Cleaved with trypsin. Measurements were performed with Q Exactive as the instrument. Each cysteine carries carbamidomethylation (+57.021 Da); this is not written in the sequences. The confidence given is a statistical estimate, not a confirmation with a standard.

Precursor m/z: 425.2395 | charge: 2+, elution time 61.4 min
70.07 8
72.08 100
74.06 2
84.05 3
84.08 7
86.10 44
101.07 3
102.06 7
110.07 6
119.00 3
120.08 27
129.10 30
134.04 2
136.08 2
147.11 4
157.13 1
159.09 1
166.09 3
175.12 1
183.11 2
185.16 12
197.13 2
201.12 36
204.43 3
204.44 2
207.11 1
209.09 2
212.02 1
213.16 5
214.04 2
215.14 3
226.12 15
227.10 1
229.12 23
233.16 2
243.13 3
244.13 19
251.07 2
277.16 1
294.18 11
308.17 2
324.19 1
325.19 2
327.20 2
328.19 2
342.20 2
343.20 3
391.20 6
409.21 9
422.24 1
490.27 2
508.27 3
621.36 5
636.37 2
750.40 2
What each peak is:
* 166.09 = y1 +F
* 294.18 = y2 +K
* 409.21 = y3 +D
* 508.27 = y4 +V
* 621.36 = y5 +L
* 750.40 = y6 +E
* 229.12 = b2 +VE
* 342.20 = b3 +L
* 277.16 = y2-NH3
* 391.20 = y3-H2O
* 490.27 = y4-H2O
* 324.19 = b3-H2O
* 201.12 = a2
* 185.16 = int(LV-CO)
* 213.16 = int(LV)
* 215.14 = int(EL-CO)
* 243.13 = int(EL)
* 244.13 = int(DK)
* 328.19 = int(LVD)
* 343.20 = int(VDK)
* 72.08 = immonium V
* 84.05 = immonium E-H2O
* 84.08 = immonium K-NH3
* 86.10 = immonium L/I
* 102.06 = immonium E
* 120.08 = immonium F
Plausible peptides:
1. VELVDKF	firm, 99%
Molecular formula: C40H64N8O12
Monoisotopic mass: 848.4644 Da
Error: +0.1 ppm
Bond coverage: 6 of 6
Cleavage: one end was not made by the enzyme
Residues whose order the peaks leave open: none